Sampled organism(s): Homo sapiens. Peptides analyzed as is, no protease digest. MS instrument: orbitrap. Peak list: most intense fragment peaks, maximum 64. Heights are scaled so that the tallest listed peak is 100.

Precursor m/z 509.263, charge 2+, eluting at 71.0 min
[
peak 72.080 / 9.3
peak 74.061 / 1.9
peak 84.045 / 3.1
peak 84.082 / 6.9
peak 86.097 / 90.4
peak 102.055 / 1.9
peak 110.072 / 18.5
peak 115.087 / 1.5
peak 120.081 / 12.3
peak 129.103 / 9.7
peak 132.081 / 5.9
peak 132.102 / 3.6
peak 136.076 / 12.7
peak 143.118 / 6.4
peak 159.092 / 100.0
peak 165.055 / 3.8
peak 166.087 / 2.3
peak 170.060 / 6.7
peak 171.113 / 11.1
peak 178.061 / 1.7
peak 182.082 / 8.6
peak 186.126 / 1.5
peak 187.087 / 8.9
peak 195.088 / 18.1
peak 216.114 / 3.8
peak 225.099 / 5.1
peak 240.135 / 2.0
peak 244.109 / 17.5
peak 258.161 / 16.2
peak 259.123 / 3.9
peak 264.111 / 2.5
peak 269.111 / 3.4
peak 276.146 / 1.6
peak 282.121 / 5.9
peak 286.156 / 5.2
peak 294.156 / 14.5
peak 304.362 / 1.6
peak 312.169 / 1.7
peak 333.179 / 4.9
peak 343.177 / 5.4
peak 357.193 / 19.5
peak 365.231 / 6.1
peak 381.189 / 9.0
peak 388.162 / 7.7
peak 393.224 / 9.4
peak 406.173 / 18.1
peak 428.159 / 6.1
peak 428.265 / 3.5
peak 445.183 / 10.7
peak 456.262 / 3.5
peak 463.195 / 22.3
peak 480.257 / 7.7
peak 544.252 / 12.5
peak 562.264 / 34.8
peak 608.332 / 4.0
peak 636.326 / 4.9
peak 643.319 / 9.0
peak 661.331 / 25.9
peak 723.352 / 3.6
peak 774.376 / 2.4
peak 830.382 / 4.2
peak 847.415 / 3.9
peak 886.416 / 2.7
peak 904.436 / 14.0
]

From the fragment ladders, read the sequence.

The neutral mass of the precursor (m/z 509.263, 2+) is 1016.511 Da.

y ions in order from the C-terminus, measured from water plus a proton (19.018):
y1 182.082: +163.064 = Y
y2 269.111: +87.029 = S
y3 406.173: +137.062 = H
y4 463.195: +57.022 = G
y5 562.264: +99.069 = V
y6 661.331: +99.067 = V
y7 847.415: +186.084 = W
y8 904.436: +57.021 = G
From the last y ion up to MH+: 113.08 = L/I

b ladder, starting at 1.007 for a proton, read from the N-terminus:
b2 171.113: +170.106 = tentatively A + V, or G + L/I, order unknown
b3 357.193: +186.080 = W
b4 456.262: +99.069 = V

It matches LGWVVGHSY, which is 1016.508 Da by calculation. The mass differences alone cannot distinguish L from I.

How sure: very strong, 99%
Annotated peaks: V immonium (72.080), L/I immonium (86.097), H immonium (110.072), Y immonium (136.076), a2 (143.118), W immonium (159.092), b2 (171.113), y1 (182.082), int(GH) (195.088), int(GW-28) (216.114), int(HS) (225.099), int(GW) (244.109), int(WV-28) (258.161), int(GHS-18) (264.111), y2 (269.111), int(GHS) (282.121), int(WV) (286.156), int(VGH) (294.156), int(GWV) (343.177), b3 (357.193), int(VGHS) (381.189), y3-18 (388.162), int(VVGH) (393.224), y3 (406.173), a4 (428.265), y4-18 (445.183), b4 (456.262), y4 (463.195), y5-18 (544.252), y5 (562.264), y6-18 (643.319), y6 (661.331), y7 (847.415), y8-18 (886.416), y8 (904.436)